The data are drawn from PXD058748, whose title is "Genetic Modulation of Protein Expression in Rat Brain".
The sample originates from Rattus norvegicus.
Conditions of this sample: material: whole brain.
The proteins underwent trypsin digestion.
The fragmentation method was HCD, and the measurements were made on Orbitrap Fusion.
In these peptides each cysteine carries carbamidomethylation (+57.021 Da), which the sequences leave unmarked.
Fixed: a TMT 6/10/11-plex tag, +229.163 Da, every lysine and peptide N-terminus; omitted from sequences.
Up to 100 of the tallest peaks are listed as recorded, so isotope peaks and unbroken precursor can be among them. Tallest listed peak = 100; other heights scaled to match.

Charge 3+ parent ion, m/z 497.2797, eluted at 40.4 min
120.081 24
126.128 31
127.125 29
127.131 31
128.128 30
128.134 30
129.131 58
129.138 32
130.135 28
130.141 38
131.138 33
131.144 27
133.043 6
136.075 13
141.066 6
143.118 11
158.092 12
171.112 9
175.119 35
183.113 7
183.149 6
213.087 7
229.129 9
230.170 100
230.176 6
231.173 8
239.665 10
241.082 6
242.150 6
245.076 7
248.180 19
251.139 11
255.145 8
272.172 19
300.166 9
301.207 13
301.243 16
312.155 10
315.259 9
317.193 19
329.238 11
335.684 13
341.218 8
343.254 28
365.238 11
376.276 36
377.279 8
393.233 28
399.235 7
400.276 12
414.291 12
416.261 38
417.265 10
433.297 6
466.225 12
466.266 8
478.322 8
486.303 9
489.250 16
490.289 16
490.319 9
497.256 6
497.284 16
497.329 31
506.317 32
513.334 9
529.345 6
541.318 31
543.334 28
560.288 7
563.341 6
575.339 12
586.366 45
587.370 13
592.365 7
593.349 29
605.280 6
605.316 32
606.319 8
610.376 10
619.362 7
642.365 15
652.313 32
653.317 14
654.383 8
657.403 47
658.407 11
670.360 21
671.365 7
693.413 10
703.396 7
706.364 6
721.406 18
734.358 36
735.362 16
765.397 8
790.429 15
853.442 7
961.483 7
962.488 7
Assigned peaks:
- y(1) +R, 175.119
- y(3) +AA, 317.193
- y(4) +V, 416.261
- y(5) +I, 529.345
- y(6) +G, 586.366
- y(7) +A, 657.403
- b(1) +L, 343.254
- b(2) +M[+15.9949], 490.289
- b(3) +D, 605.316
- b(4) +E, 734.358
- b(7) +VAG, 961.483
- y(1)-NH3, 158.092
- y(2)-NH3, 229.129
- y(3)-NH3, 300.166
- y(4)-NH3, 399.235
- b(3)-CH4SO, 541.318
- b(4)-CH4SO, 670.360
- a(1), 315.259
- a(4), 706.364
- AGI internal, 242.150
- VAGI internal, 341.218
- intact tag, 230.170
- tag reporter, 126.128
- tag reporter, 127.125
- tag reporter, 127.131
- tag reporter, 128.128
- tag reporter, 128.134
- tag reporter, 129.131
- tag reporter, 129.138
- tag reporter, 130.135
- tag reporter, 130.141
- tag reporter, 131.138
- tag reporter, 131.144
- intact tag isotope, 231.173
- y(4) isotope, 417.265
- y(6) isotope, 587.370
- b(3) isotope, 606.319
- y(7) isotope, 658.407
- b(4)-CH4SO isotope, 671.365
- b(4) isotope, 735.362
- b(7) isotope, 962.488
Assignment: LM[+15.9949]DEVAGIVAAR
Reliability: secure
Mods: oxidation on M2 | Molecular formula: C61[13C]4H113N16[15N]O20S | Calculated monoisotopic mass: 1488.8173 Da | Precursor mass error: -0.0 ppm | Intensity explained: 57% | Bond coverage: 10 of 11 | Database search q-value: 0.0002 | Taxon: Rattus norvegicus